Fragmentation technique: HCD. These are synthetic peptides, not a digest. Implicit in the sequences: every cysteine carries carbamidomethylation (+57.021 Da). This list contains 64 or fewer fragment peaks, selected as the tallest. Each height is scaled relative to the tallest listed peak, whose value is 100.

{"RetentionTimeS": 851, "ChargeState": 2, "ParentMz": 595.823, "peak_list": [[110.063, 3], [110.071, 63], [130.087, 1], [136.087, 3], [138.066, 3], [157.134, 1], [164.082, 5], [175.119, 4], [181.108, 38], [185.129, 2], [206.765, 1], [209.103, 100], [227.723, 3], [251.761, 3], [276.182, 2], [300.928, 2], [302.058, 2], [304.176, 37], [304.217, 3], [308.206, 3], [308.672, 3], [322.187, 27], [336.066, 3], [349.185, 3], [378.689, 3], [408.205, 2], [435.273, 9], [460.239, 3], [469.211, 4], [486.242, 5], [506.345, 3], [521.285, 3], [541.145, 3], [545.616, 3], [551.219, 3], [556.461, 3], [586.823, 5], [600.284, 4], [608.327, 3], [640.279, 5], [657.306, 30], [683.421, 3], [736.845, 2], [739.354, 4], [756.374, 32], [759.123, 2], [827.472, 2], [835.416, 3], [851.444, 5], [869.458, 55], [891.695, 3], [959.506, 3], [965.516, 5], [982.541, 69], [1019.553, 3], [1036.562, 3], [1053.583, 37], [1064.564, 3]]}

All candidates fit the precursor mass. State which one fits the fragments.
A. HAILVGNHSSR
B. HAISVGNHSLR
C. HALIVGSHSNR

Best fit: A
Matched b and y fragment ions: 13 for A, 6 for B and 11 for C.

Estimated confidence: very strong
Annotation:
mz,ion
175.119,y1
349.185,y3
486.242,y4
600.284,y5
657.306,y6
756.374,y7
378.689,y7++
869.458,y8
982.541,y9
1053.583,y10
209.103,b2
322.187,b3
435.273,b4
469.211,y4-NH3
640.279,y6-NH3
739.354,y7-NH3
851.444,y8-H2O
965.516,y9-NH3
1036.562,y10-NH3
304.176,b3-H2O
181.108,a2
586.823,precursor-H2O++
157.134,AI-CO internal
185.129,AI internal
110.071,immonium H